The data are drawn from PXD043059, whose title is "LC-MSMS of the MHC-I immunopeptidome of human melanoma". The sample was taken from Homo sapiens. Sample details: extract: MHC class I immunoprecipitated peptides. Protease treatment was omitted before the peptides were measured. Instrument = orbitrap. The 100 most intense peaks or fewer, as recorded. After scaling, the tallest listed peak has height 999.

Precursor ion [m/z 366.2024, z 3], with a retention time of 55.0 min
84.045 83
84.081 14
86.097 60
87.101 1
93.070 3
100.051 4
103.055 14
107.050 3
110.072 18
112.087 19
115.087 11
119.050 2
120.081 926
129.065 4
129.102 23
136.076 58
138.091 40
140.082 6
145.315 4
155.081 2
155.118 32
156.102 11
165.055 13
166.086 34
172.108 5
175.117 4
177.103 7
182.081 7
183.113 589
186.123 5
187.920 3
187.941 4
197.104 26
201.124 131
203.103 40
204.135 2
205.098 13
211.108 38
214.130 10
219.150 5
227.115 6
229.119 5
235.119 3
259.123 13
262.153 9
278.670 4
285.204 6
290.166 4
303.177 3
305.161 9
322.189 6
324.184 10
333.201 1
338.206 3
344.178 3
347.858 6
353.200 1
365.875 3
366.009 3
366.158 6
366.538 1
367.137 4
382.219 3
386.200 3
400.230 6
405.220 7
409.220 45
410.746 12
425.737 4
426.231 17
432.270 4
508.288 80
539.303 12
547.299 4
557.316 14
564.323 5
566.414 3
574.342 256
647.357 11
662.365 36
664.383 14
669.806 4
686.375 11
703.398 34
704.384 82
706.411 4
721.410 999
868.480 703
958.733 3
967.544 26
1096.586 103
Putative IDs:
- EVFGRVSRF (prob. 0.99)
Modifications: none; Molecular formula: C50H77N15O13; Monoisotopic mass: 1095.5825 Da; Mass error: +2.6 ppm; Explained intensity: 70%; Bond coverage: 8 of 8; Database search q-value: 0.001; Source protein: Nesprin-2 (SYNE2, Q8WXH0); Taxon: Homo sapiens; Order not fixed by the main ion series: none
Peak identities: 84.05: imm E-H2O | 112.09: imm R-NH3 | 120.08: imm F | 166.09: y1 | 177.10: internal-FG-CO | 201.12: a2 | 205.10: internal-FG | 211.11: b2-H2O | 214.13: internal-GR | 229.12: b2 | 290.17: y7+++ | 305.16: y2-NH3 | 322.19: y2 | 324.18: y5-NH3++ | 400.23: internal-GRVS | 409.22: y3 | 425.74: y7-H2O++ | 426.23: y7-NH3++ | 508.29: y4 | 647.36: y5-NH3 | 664.38: y5 | 703.40: y6-H2O | 704.38: y6-NH3 | 721.41: y6 | 868.48: y7 | 967.54: y8 | 1096.59: precursor